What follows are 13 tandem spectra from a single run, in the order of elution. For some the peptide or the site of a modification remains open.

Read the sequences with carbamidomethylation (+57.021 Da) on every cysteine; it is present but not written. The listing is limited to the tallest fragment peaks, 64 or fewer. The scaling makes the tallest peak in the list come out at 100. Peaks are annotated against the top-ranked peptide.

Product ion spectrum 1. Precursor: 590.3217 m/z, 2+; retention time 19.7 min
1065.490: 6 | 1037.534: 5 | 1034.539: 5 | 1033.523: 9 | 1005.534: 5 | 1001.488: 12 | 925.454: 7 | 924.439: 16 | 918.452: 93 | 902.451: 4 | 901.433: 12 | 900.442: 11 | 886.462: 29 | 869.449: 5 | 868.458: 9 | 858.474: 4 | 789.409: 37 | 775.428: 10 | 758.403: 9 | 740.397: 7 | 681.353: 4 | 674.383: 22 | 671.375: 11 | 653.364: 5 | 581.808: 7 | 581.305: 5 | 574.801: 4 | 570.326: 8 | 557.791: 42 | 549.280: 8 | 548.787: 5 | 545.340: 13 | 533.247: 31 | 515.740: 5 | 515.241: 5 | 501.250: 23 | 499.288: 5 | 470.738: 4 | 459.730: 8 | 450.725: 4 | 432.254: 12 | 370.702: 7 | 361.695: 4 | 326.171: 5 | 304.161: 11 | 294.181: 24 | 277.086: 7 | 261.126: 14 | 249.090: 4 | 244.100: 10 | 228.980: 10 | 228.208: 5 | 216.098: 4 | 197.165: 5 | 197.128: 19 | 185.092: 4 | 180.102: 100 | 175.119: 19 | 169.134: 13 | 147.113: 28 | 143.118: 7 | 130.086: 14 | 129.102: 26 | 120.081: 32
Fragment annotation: 147.113 (y1 +K) | 294.181 (y2 +F) | 681.353 (y6) | 924.439 (y8 +NE) | 1037.534 (y9 +I) | 499.288 (b4) | 570.326 (b5 +A) | 671.375 (b6 +T) | 758.403 (b7 +S) | 886.462 (b8 +Q) | 1033.523 (b9 +F) | 129.102 (y1-H2O) | 130.086 (y1-NH3) | 653.364 (b6-H2O) | 740.397 (b7-H2O) | 370.702 (b7-H2O++) | 868.458 (b8-H2O) | 869.449 (b8-NH3) | 228.208 (a2) | 1005.534 (a9) | 581.808 (precursor-NH3++) | 120.081 (immonium F)
Call: K[Methyl]INEATSQFK
Probability correct: 0.90
Modified residues: methylation on K1; Monoisotopic mass: 1178.6295 Da; Measured neutral mass: 1178.629 Da

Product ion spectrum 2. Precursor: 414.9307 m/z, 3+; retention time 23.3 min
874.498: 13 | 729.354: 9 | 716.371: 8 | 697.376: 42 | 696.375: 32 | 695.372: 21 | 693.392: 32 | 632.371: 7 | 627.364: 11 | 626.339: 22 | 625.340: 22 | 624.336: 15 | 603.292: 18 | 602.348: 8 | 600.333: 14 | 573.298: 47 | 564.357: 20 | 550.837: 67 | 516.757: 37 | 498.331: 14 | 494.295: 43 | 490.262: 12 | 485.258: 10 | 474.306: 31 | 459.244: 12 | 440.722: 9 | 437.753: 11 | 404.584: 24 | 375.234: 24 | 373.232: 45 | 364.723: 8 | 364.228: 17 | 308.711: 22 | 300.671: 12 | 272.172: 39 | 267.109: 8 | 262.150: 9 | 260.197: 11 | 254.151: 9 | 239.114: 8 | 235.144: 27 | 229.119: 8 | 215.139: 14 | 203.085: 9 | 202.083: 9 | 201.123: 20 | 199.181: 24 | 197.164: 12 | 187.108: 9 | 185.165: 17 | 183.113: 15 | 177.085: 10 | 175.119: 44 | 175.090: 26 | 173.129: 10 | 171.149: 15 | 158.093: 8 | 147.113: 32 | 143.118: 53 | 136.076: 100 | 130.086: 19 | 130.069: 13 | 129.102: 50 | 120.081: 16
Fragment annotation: 175.119 (y1 +R) | 262.150 (y2 +S) | 375.234 (y3 +I) | 474.306 (y4 +V) | 308.711 (y5++ +K[Methyl]) | 373.232 (y6++ +E) | 874.498 (y7 +E) | 437.753 (y7++) | 494.295 (y8++ +I) | 550.837 (y9++ +L) | 498.331 (b4) | 627.364 (b5 +E) | 158.093 (y1-NH3) | 364.228 (y6-H2O++) | 485.258 (LIEE internal)
Call: K[Methyl]LIEEK[Methyl]VISR
Probability correct: 0.90
Modified residues: methylation on K1 and methylation on K6; Monoisotopic mass: 1241.7707 Da; Measured neutral mass: 1241.770 Da

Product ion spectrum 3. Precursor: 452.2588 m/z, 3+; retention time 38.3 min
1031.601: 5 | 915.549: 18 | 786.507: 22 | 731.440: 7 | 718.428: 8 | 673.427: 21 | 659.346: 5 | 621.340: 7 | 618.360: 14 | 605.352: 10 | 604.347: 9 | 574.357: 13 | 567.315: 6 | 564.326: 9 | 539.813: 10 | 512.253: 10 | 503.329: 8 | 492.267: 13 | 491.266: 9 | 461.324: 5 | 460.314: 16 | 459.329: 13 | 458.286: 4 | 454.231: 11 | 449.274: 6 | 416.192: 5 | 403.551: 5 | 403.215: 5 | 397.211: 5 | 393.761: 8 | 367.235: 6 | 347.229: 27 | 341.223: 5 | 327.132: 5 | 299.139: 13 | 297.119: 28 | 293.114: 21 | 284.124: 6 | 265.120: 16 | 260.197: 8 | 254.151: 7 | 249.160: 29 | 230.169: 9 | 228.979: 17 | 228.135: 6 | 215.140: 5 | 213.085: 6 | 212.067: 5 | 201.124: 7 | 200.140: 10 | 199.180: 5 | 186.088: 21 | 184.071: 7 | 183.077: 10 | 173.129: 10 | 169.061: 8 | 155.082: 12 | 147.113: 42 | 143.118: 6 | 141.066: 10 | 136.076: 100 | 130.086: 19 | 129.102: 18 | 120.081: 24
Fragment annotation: 147.113 (y1 +K) | 260.197 (y2 +I) | 459.329 (y4 +GK[Methyl]) | 230.169 (y4++) | 574.357 (y5 +D) | 673.427 (y6 +V) | 786.507 (y7 +I) | 393.761 (y7++) | 915.549 (y8 +E) | 458.286 (y8++) | 539.813 (y9++ +Y) | 621.340 (y10++ +Y) | 129.102 (y1-H2O) | 130.086 (y1-NH3) | 449.274 (y8-H2O++) | 249.160 (a2) | 200.140 (GK[Methyl] internal) | 265.120 (YE-CO internal) | 293.114 (YE internal) | 299.139 (YY-CO internal) | 327.132 (YY internal) | 136.076 (immonium Y)
Call: LYYEIVDGK[Methyl]IK
Probability correct: 0.90
Modified residues: methylation on K9; Monoisotopic mass: 1353.7544 Da; Measured neutral mass: 1353.755 Da

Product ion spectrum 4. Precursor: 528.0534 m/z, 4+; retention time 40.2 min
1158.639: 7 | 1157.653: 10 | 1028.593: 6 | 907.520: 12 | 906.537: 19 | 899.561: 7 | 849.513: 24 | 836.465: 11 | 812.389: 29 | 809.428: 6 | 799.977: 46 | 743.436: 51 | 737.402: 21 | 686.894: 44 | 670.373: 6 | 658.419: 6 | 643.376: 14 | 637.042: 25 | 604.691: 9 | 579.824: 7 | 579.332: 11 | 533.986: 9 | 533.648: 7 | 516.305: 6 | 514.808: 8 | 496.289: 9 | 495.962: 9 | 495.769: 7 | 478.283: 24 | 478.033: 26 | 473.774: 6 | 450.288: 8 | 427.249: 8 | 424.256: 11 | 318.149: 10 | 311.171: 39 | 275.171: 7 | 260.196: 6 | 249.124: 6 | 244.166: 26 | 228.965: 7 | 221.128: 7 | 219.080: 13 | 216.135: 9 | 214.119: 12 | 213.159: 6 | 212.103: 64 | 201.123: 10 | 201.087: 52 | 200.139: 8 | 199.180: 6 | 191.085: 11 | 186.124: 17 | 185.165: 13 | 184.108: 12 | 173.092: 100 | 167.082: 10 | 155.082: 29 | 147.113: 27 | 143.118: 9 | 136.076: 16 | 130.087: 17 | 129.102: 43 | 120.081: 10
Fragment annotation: 147.113 (y1 +K) | 275.171 (y3 +GA) | 658.419 (y6 +K[Methyl]LQ) | 899.561 (y8 +LQ) | 450.288 (y8++) | 514.808 (y9++ +E) | 1157.653 (y10 +E) | 579.332 (y10++) | 643.376 (y11++ +K) | 686.894 (y12++ +S) | 743.436 (y13++ +L) | 495.962 (y13+++) | 799.977 (y14++ +I) | 533.648 (y14+++) | 849.513 (y15++ +V) | 906.537 (y16++ +N) | 604.691 (y16+++) | 637.042 (y17+++ +P) | 478.033 (y17++++) | 201.087 (b2 +AE) | 129.102 (y1-H2O) | 130.087 (y1-NH3) | 200.139 (y2-H2O) | 201.123 (y2-NH3) | 173.092 (a2) | 184.108 (PN-CO internal) | 185.165 (VI-CO internal) | 186.124 (NV-CO internal) | 212.103 (PN internal) | 213.159 (VI internal) | 214.119 (NV internal) | 216.135 (SK internal) | 311.171 (PNV internal) | 424.256 (PNVI internal) | 478.283 (y17++++ iso1) | 533.986 (y14+++ iso1)
Call: AEPNVILSKEELQK[Methyl]LQGAK
Probability correct: 0.90
Modified residues: methylation on K14; Monoisotopic mass: 2108.1841 Da; Measured neutral mass: 2108.184 Da

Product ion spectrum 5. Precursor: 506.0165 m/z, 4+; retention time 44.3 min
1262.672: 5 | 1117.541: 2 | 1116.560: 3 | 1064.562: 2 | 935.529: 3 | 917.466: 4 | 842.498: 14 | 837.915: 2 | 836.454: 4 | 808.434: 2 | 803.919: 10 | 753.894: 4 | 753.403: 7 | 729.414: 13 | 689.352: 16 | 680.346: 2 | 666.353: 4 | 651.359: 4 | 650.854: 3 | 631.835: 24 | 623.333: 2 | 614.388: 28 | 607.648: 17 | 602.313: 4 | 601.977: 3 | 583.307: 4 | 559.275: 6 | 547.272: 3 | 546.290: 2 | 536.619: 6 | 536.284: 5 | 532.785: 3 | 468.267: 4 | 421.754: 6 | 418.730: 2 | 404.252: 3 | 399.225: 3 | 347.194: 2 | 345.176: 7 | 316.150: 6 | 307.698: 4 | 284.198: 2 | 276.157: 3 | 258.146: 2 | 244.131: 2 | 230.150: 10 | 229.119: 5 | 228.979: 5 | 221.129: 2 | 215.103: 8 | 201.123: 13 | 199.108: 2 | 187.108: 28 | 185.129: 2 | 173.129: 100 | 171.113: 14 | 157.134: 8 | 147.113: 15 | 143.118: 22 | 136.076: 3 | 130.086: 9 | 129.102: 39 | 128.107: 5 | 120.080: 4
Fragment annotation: 147.113 (y1 +K) | 276.157 (y2 +E) | 347.194 (y3 +A) | 547.272 (y5 +AE) | 836.454 (y7 +FK[Methyl]) | 418.730 (y7++) | 935.529 (y8 +V) | 468.267 (y8++) | 1064.562 (y9 +E) | 532.785 (y9++) | 583.307 (y10++ +T) | 1262.672 (y11 +P) | 631.835 (y11++) | 689.352 (y12++ +D) | 753.403 (y13++ +K) | 803.919 (y14++ +T) | 536.284 (y14+++) | 607.648 (y16+++ +DV) | 201.123 (b2 +SI) | 316.150 (b3 +D) | 129.102 (y1-H2O) | 130.086 (y1-NH3) | 258.146 (y2-H2O) | 623.333 (y11-NH3++) | 680.346 (y12-H2O++) | 173.129 (a2) | 171.113 (PT-CO internal) | 187.108 (DV-CO internal) | 199.108 (PT internal) | 215.103 (DV internal) | 229.119 (ID internal) | 230.150 (TK internal) | 244.131 (KD internal) | 345.176 (TKD internal) | 120.080 (immonium F) | 536.619 (y14+++ iso1)
Call: SIDVTKDPTEVFK[Methyl]AEAEK
Probability correct: 0.85
Competing matches: none of these, probability 0.15
Modified residues: methylation on K13; Monoisotopic mass: 2020.0365 Da; Measured neutral mass: 2020.037 Da

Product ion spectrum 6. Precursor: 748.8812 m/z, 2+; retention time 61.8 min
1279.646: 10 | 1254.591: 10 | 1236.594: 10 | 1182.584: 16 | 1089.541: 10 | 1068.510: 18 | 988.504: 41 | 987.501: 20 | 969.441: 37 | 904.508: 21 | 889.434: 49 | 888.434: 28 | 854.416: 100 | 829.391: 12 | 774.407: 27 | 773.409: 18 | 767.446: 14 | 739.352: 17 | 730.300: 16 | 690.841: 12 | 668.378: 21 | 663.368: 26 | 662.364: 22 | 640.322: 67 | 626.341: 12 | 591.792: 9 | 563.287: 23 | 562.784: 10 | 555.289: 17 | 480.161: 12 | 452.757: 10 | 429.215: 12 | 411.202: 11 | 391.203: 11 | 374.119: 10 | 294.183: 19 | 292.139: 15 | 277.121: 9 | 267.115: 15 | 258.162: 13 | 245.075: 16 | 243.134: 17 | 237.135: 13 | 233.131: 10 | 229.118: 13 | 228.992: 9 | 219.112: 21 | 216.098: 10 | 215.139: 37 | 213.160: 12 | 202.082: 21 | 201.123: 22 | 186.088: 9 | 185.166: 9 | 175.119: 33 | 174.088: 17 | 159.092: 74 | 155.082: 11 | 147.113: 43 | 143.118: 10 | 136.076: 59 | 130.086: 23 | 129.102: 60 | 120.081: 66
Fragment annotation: 147.113 (y1 +K) | 294.183 (y2 +F) | 555.289 (y4 +FN) | 668.378 (y5 +I) | 767.446 (y6 +V) | 904.508 (y7 +H) | 452.757 (y7++) | 202.082 (b2 +NS) | 829.391 (b7) | 1089.541 (b9 +IF) | 129.102 (y1-H2O) | 130.086 (y1-NH3) | 391.203 (y3-NH3) | 174.088 (a2) | 120.081 (immonium F) | 136.076 (immonium Y)
Call: NSYDIHVIFNFK
Probability correct: 0.99
Modified residues: none; Monoisotopic mass: 1495.7460 Da; Measured neutral mass: 1495.748 Da; Cleavage: one end was not made by the enzyme

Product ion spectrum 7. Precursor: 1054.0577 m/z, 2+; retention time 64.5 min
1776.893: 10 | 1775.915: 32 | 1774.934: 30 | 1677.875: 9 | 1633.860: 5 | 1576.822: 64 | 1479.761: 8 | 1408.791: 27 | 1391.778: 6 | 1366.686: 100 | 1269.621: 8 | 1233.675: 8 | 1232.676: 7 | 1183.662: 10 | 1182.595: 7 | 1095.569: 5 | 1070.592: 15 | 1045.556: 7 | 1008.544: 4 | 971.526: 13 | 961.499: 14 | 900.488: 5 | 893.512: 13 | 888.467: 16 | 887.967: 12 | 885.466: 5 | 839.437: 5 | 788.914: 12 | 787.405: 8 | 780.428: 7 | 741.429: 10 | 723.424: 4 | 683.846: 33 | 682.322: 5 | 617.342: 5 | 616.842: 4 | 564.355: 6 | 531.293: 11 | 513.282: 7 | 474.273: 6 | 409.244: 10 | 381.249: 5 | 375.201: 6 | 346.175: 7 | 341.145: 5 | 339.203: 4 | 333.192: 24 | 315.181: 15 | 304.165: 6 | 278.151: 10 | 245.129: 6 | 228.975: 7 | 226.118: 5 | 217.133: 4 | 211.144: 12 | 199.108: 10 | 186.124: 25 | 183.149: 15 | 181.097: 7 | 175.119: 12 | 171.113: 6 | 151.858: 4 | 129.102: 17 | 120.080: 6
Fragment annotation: 175.119 (y1 +R) | 564.355 (y4 +YIL) | 893.512 (y7 +VSE[Methyl]) | 1008.544 (y8 +D) | 1095.569 (y9 +S) | 1182.595 (y10 +S) | 1269.621 (y11 +S) | 1366.686 (y12 +P) | 683.846 (y12++) | 1479.761 (y13 +L) | 1576.822 (y14 +P) | 788.914 (y14++) | 1677.875 (y15 +T) | 839.437 (y15++) | 1774.934 (y16 +P) | 887.967 (y16++) | 961.499 (y17++ +F) | 186.124 (b2 +GK) | 333.192 (b3 +F) | 531.293 (b5 +PT) | 741.429 (b7 +PL) | 315.181 (b3-H2O) | 513.282 (b5-H2O) | 723.424 (b7-H2O) | 171.113 (PT-CO internal) | 181.097 (PT-H2O internal) | 183.149 (PL-CO internal) | 199.108 (PT internal) | 211.144 (PL internal) | 217.133 (FP-CO internal) | 245.129 (FP internal) | 346.175 (FPT internal) | 409.244 (PTPL internal) | 474.273 (KFPT internal) | 120.080 (immonium F) | 888.467 (y16++ iso1)
Call: GKFPTPLPSSSDVSE[Methyl]YILR
Probability correct: 0.50
Competing matches: GKFPTPLPSSSD[Methyl]VSEYILR, probability 0.20; none of these, probability 0.30
Measured neutral mass: 2106.101 Da

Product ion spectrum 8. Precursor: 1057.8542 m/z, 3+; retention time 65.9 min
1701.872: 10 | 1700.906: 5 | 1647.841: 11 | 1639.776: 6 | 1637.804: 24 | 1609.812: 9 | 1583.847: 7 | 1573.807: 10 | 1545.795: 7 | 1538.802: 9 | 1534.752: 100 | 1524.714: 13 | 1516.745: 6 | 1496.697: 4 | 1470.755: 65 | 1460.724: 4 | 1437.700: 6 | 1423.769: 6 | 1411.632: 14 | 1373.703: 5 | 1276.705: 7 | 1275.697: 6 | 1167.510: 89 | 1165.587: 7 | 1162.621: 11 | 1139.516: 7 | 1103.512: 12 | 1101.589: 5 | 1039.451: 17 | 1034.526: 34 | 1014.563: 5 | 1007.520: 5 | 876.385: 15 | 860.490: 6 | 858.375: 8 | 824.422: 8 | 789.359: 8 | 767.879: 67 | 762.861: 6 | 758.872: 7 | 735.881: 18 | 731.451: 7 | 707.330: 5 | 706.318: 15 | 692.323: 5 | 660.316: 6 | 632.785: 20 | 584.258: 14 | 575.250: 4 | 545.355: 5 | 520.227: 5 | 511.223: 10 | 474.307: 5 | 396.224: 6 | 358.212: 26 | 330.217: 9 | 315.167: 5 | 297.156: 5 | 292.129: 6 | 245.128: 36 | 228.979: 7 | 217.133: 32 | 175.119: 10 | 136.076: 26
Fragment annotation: 175.119 (y1 +R) | 474.307 (y4 +SVL) | 860.490 (y8) | 1007.520 (y9 +M[Oxidation]) | 1165.587 (y11 +SA) | 1437.700 (y15) | 1534.752 (y16 +P) | 767.879 (y16++) | 1647.841 (y17 +I) | 824.422 (y17++) | 1014.563 (y10-CH4SO) | 1101.589 (y11-CH4SO) | 1373.703 (y15-CH4SO) | 1470.755 (y16-CH4SO) | 1516.745 (y16-H2O) | 735.881 (y16-CH4SO++) | 758.872 (y16-H2O++) | 1583.847 (y17-CH4SO) | 575.250 (b10-NH3++) | 358.212 (PFI internal) | 136.076 (immonium Y)
Call: RLMGADETYQ[Deamidated]PFIIPGGGTSAM[Oxidation]ESVASVLR via the M+1 peak
Probability correct: 0.80
Competing matches: RLMGADETYQPFIIPGGGTSAM[Oxidation]ESVASVLR via the M+2 peak, probability 0.10
Measured neutral mass: 3170.541 Da (M+1 peak)

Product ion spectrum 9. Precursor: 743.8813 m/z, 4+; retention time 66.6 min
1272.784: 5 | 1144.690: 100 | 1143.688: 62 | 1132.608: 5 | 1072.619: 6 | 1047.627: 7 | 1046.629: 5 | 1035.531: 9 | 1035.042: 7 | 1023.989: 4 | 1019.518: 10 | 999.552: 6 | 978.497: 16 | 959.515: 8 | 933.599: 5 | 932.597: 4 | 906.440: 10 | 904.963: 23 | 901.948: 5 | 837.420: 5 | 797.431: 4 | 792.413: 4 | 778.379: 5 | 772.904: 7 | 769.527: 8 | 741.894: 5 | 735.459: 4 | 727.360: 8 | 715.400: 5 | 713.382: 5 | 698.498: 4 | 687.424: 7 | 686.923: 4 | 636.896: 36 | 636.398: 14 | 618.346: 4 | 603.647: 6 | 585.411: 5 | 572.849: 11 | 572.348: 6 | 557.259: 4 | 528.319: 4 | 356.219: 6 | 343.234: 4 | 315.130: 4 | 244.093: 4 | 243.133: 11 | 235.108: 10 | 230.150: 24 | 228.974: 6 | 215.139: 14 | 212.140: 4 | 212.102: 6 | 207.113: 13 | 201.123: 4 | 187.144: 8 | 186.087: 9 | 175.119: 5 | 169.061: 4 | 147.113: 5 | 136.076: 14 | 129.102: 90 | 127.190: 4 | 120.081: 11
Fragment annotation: none
Call: no reliable match
Measured neutral mass: 2971.496 Da

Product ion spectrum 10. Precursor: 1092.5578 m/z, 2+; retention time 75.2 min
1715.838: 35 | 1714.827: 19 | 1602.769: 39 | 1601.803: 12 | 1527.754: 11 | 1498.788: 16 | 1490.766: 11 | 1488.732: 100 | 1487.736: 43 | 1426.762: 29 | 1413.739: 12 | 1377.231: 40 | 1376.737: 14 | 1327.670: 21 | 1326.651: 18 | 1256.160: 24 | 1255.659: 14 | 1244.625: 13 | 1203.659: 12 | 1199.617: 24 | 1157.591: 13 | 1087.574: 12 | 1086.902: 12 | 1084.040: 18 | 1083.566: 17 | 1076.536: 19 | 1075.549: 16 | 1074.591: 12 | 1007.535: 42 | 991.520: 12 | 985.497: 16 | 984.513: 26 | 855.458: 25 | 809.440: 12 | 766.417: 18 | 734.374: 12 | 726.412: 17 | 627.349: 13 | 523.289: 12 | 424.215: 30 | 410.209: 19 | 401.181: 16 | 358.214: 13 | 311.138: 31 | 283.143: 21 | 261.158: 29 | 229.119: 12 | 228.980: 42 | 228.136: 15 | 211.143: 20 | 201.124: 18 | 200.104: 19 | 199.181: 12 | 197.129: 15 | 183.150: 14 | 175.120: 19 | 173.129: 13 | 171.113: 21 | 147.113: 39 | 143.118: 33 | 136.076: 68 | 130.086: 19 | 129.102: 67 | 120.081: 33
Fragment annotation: 175.120 (y1 +R) | 1487.736 (y13) | 1602.769 (y14 +N[Deamidated]) | 1715.838 (y15 +L) | 171.113 (b2 +GI) | 143.118 (a2) | 1083.566 (precursor-H2O++) | 1084.040 (precursor-NH3++) | 120.081 (immonium F)
Call: GIAQVLN[Deamidated]PFSSSQSFLGFQR
Probability correct: 0.35
Competing matches: GIAQVLNPFSSSQSFLGFQ[Deamidated]R, probability 0.05; none of these, probability 0.60
Measured neutral mass: 2183.101 Da

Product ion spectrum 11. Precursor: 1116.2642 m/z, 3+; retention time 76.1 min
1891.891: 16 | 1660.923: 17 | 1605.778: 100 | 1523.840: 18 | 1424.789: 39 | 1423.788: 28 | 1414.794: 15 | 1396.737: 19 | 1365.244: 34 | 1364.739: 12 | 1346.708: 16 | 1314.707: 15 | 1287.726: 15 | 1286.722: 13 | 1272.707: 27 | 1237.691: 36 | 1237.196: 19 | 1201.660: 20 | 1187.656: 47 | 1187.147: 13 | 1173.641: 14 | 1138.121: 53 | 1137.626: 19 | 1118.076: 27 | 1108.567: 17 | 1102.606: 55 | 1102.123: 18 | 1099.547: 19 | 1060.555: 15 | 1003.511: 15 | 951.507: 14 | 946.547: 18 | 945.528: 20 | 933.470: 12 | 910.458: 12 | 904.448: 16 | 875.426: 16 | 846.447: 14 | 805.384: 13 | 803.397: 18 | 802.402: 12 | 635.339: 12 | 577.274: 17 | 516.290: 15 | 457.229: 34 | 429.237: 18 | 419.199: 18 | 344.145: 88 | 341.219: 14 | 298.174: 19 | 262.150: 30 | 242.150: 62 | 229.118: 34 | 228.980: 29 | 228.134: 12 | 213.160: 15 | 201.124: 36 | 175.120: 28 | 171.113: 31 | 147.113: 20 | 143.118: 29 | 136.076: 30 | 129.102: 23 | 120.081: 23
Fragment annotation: 147.113 (y1 +K) | 846.447 (y8) | 945.528 (y9 +V) | 1060.555 (y10 +D) | 1173.641 (y11 +L) | 1286.722 (y12 +L) | 1423.788 (y13 +H) | 1137.626 (y21++) | 1187.147 (y22++ +V) | 229.118 (b2 +DL) | 344.145 (b3 +D) | 457.229 (b4 +I) | 875.426 (b8) | 129.102 (y1-H2O) | 201.124 (a2) | 429.237 (a4) | 298.174 (PVT internal) | 341.219 (AVVA internal) | 419.199 (VTM[Oxidation]A internal) | 1287.726 (y12 iso1) | 1424.789 (y13 iso1)
Call: DLDIVTM[Oxidation]AVVAPTTLMHVHLLDVT[Formyl]VSSPVTK
Probability correct: 0.10
Competing matches: DLDIVTM[Oxidation]AVVAPTTLMHVHLLDVTVSSPVT[Formyl]K, probability 0.10; DLDIVTM[Oxidation]AVVAPTTLMHVHLLDVTVS[Formyl]SPVTK, probability 0.10; DLDIVTM[Oxidation]AVVAPTTLMHVHLLDVTVSS[Formyl]PVTK, probability 0.10; none of these, probability 0.60
Measured neutral mass: 3345.771 Da

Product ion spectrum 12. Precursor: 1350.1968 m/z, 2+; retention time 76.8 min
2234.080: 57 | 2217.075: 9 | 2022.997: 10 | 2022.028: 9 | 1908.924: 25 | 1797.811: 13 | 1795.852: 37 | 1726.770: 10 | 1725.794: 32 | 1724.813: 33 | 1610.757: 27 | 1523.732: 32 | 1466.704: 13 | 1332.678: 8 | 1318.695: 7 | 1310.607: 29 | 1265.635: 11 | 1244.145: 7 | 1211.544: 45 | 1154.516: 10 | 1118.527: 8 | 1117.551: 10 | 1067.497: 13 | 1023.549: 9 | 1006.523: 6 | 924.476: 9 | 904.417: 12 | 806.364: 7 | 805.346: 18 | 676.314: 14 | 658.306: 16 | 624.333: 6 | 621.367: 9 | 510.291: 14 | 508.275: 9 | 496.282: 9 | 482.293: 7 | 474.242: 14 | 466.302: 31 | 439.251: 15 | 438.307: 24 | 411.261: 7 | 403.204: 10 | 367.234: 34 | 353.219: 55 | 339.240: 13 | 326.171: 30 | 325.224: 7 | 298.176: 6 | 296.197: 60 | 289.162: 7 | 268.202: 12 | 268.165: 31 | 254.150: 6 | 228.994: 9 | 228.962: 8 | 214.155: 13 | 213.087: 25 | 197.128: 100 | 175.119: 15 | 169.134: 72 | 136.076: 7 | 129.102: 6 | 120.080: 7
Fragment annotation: 175.119 (y1 +R) | 289.162 (y2 +N) | 403.204 (y3 +N) | 474.242 (y4 +A) | 676.314 (y5 +W[Oxidation]) | 904.417 (y7 +VE) | 1067.497 (y8 +Y) | 1154.516 (y9 +S) | 1211.544 (y10 +G) | 1310.607 (y11 +V) | 1466.704 (y13 +GV) | 1523.732 (y14 +G) | 1610.757 (y15 +S) | 1724.813 (y16 +N) | 1795.852 (y17 +A) | 1908.924 (y18 +L) | 2022.028 (y19 +I) | 2234.080 (y21 +PD) | 1117.551 (y21++) | 268.165 (b3 +GIP) | 367.234 (b4 +V) | 466.302 (b5 +V) | 2217.075 (y21-NH3) | 339.240 (a4) | 438.307 (a5) | 169.134 (PV-CO internal) | 197.128 (PV internal) | 213.087 (PD internal) | 296.197 (PVV internal) | 326.171 (PDI internal) | 508.275 (PVVPD internal) | 510.291 (PDILA internal) | 624.333 (PDILAN internal) | 136.076 (immonium Y)
Call: GIPVVPDILANSGGVVGSYVEW[Oxidation]ANNR
Probability correct: 0.90
Modified residues: oxidation on W22; Monoisotopic mass: 2698.3715 Da; Measured neutral mass: 2698.379 Da

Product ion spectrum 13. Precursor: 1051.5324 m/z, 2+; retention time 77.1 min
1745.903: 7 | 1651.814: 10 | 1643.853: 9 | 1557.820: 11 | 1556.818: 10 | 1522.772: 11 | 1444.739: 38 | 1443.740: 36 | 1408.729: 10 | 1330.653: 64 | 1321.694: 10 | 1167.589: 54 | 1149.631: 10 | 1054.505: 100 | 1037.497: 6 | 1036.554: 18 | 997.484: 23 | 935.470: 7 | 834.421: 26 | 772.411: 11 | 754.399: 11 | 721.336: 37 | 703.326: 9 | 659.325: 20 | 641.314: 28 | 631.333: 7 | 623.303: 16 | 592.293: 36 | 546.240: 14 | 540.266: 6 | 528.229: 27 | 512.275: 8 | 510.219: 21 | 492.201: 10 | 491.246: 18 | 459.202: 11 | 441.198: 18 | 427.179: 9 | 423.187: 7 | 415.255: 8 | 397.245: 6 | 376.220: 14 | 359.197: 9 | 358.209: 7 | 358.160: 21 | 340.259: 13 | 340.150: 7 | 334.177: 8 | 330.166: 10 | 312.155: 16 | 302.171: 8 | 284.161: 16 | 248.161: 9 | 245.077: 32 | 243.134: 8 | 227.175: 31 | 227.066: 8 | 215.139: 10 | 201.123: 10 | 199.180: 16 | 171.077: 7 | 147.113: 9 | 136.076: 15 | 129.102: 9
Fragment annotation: none
Call: no confident match
Measured neutral mass: 2101.050 Da

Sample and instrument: The sample: organism: Metallosphaera javensis and Candidatus Micrarchaeota ARM-1; material: whole cells; treatment: co-culture with symbiont ARM-1. The proteins underwent trypsin digestion. Measured on Orbitrap Exploris 480 (HCD).